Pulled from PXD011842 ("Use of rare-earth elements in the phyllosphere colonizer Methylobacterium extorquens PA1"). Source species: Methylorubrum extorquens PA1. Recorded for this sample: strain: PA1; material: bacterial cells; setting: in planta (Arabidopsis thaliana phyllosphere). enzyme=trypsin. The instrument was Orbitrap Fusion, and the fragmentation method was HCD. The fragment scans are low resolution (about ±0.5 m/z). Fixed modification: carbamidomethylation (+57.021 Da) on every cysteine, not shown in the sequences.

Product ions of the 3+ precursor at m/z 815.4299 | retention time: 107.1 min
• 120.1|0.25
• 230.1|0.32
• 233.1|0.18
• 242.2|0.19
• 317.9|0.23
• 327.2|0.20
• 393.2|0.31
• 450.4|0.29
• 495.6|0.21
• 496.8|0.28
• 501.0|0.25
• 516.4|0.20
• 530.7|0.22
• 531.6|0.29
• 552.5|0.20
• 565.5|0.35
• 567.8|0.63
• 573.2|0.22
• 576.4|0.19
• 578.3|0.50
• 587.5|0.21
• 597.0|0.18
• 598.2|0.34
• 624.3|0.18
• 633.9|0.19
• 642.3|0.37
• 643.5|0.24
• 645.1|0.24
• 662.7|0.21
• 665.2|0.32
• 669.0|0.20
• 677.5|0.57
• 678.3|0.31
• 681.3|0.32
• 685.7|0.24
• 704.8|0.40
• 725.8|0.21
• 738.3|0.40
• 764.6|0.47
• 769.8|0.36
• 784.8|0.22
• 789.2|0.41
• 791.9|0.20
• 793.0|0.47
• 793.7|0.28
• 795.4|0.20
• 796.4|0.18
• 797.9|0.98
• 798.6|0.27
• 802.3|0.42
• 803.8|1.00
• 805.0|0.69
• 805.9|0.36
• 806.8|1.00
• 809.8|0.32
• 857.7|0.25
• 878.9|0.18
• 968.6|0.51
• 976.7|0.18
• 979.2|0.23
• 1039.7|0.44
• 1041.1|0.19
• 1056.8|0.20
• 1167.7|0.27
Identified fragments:
450.4 y3 +FQR
578.3 y4 +Q
677.5 y5 +V
968.6 y7 +YQ
1039.7 y8 +A
1167.7 y9 +Q
230.1 b2 +TQ
393.2 b3 +Y
809.8 prec-H2O+++
120.1 imm F
678.3 y5 isotope
Top hit: TQYLQNVLGFLQAYQVQFQR (very strong)
Modified residues: none
Cleavages seen: 8 of 19
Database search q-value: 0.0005